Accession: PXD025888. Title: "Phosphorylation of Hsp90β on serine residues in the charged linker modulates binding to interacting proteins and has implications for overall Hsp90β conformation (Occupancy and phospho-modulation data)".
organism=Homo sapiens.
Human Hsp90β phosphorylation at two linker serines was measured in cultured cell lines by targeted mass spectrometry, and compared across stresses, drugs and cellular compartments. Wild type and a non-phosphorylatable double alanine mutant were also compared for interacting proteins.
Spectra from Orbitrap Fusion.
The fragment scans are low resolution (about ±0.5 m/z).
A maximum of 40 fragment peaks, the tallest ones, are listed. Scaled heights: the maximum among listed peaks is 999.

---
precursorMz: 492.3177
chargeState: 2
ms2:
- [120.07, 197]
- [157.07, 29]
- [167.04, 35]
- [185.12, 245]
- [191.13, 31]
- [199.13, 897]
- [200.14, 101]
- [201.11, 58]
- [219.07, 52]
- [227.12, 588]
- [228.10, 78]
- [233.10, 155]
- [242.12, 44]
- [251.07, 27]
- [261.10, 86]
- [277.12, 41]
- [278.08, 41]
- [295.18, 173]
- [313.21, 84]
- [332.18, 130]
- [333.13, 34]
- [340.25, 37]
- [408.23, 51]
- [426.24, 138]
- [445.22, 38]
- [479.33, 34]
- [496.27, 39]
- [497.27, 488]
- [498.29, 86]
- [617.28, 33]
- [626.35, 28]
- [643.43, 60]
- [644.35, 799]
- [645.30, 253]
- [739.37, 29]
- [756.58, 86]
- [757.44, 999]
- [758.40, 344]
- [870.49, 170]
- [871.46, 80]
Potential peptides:
1. LLLFAIQR(+10.01), probability 99%
PTMs: a heavy SILAC label on R8 | Theoretical neutral mass: 982.6203 Da | Mass error: +0.5 ppm | Share of listed intensity explained: 84% | Bonds covered: 7 of 7 | Protein match: Vacuolar protein sorting-associated protein 53 homolog (VPS53, Q5VIR6) | Precursor neutral mass: 982.621 Da | Stretches of unproven order: none
Ions assigned: 757.44 y6, 199.13 a2, 644.35 y5, 227.12 b2, 497.27 y4, 758.40 y6 13C, 645.30 y5 13C, 185.12 y1, 120.07 imm. F, 295.18 y2-H2O, 870.49 y7, 426.24 y3, 498.29 y4 13C, 313.21 y2, 871.46 y7 13C, 643.43 a6, 408.23 y3-H2O, 340.25 b3, 167.04 y1-H2O, 479.33 y4-H2O, 739.37 y6-H2O, 626.35 y5-H2O